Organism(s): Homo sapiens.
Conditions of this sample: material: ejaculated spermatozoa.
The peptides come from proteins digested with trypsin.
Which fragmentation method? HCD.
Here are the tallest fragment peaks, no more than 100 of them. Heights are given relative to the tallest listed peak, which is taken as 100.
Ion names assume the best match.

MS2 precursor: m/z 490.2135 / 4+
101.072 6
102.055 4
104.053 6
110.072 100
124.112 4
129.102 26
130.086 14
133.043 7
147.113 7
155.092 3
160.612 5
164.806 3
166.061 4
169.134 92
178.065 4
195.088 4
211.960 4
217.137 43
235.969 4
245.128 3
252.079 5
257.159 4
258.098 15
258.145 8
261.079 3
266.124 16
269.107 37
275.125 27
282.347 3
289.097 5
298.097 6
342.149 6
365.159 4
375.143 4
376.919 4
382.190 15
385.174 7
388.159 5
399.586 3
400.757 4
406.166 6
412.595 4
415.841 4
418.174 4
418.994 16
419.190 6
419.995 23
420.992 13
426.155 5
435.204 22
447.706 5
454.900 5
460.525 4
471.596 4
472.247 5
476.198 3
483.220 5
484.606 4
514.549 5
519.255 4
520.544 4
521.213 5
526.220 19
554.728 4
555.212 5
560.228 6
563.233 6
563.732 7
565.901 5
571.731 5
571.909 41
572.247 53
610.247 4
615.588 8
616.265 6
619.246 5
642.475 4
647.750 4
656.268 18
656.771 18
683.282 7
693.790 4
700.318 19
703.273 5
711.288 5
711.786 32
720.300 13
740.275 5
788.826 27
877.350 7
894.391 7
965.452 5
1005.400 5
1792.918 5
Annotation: 110.072 (H immonium), 572.247 (y14+++ isotope), 217.137 (a2), 571.909 (y14+++), 269.107 (int(MH)), 711.786 (y12-NH3++), 275.125 (int(HH)), 788.826 (y13++), 129.102 (y1-H2O), 435.204 (y3), 526.220 (y13+++), 700.318 (y5), 656.771 (y11++ isotope), 656.268 (y11++), 266.124 (int(HQ)), 382.190 (b3), 130.086 (y1-NH3), 720.300 (y12++), 615.588 (y15+++), 258.145 (y2-NH3), 683.282 (y5-NH3), 894.391 (y7), 147.113 (y1), 133.043 (C(cam) immonium), 563.732 (y9++ isotope), 419.190 (y6++), 563.233 (y9++), 298.097 (int(HC[Carbamidomethyl])), 101.072 (Q immonium), 342.149 (y5-NH3++), 104.053 (M immonium), 406.166 (int(MHH)), 483.220 (y8++), 289.097 (int(C[Carbamidomethyl]Q)), 711.288 (y12-H2O++), 426.155 (int(QHC[Carbamidomethyl])), 447.706 (y7++), 965.452 (y8), 619.246 (y10-NH3++), 693.790 (b12++), 418.174 (y3-NH3), 195.088 (int(GH)), 647.750 (y11-NH3++), 554.728 (y9-NH3++), 257.159 (y2-H2O), 102.055 (E immonium), 519.255 (b4), 245.128 (b2)
Sequences that fit:
1) LMHHQGEC[Carbamidomethyl]AGHQHC[Carbamidomethyl]QK (0.99)
PTMs: carbamidomethylation on C8 and carbamidomethylation on C14 | Backbone bonds with an ion: 13 of 15 | Measured neutral mass: 1956.825 Da